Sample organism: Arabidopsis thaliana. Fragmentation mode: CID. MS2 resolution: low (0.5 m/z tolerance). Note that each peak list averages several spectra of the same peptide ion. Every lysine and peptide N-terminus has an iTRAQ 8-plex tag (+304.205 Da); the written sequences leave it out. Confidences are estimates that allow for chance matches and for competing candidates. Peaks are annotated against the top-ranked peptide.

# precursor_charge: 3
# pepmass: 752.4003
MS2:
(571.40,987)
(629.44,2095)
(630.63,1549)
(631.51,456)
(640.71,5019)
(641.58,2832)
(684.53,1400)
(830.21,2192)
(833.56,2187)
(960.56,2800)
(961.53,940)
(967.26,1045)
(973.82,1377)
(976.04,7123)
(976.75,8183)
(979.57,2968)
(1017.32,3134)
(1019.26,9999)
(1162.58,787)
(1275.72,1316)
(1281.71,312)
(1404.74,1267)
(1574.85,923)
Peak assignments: 629.44 b9-H2O^2, 833.56 y5-H2O, 960.56 b6-H2O, 1162.58 b8, 1275.72 b9, 1404.74 b10, 1574.85 b12
Peptide candidates: {"NEEDVSPSLEGLTEK": "strong, 90%"}
Monoisotopic mass: 2254.1790 Da
Share of listed intensity explained: 19%
Protein match: Probable steroid-binding protein 3 (MP3, Q9SK39)
Protein positions: 62-76
Species: Arabidopsis thaliana
Stretches of unproven order: N1-S8, G11-L12, T13-K15